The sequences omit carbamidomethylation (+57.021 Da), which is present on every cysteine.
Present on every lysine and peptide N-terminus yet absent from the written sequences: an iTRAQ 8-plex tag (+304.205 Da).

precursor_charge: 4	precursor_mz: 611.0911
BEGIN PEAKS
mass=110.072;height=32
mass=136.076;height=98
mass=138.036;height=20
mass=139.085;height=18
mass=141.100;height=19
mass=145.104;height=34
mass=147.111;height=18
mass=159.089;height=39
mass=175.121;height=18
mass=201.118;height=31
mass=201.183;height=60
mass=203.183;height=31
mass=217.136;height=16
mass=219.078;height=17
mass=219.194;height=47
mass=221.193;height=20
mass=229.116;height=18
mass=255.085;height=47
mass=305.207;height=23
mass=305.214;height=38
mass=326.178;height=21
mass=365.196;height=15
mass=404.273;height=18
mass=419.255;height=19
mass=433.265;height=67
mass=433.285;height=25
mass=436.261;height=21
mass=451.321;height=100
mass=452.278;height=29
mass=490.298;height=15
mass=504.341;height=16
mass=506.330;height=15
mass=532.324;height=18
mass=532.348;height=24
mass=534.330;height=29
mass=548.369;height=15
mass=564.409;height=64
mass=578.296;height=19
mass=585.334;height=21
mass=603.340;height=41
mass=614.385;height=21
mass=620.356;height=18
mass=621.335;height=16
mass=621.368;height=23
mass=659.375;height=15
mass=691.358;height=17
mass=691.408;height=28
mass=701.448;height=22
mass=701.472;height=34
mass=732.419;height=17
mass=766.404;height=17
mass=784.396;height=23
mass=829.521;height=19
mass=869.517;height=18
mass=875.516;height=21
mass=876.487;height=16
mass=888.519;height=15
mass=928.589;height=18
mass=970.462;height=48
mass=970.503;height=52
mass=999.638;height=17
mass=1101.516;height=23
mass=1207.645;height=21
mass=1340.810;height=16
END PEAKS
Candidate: QTSYADMLDLAVQHIK [0.99]
Mods: only the fixed ones | Formula: C94[13C]14H177N27[15N]2O32S | Monoisotopic mass: 2440.3246 Da | Precursor mass error: +4.4 ppm | Intensity explained: 37% | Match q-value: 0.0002 | Observed mass: 2440.335 Da
What each peak is: 110.072 immonium H | 136.076 immonium Y | 305.214 cleaved tag | 365.196 internal-VQH | 433.265 b1 | 451.321 y1 | 506.330 a2 | 564.409 y2 | 603.340 b3-18 | 701.472 y3 | 766.404 b4-18 | 829.521 y4 | 928.589 y5 | 970.462 b6 | 999.638 y6 | 1101.516 b7 | 1340.810 y9

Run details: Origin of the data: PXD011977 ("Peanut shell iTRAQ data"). This sample is of Arachis hypogaea origin. The sample: run type: fraction series; material: shell; extract: high-pH reversed-phase peptide fraction; itraq channels: mixed treatment conditions. Protein cleavage by trypsin. Instrument of acquisition: TripleTOF 5600.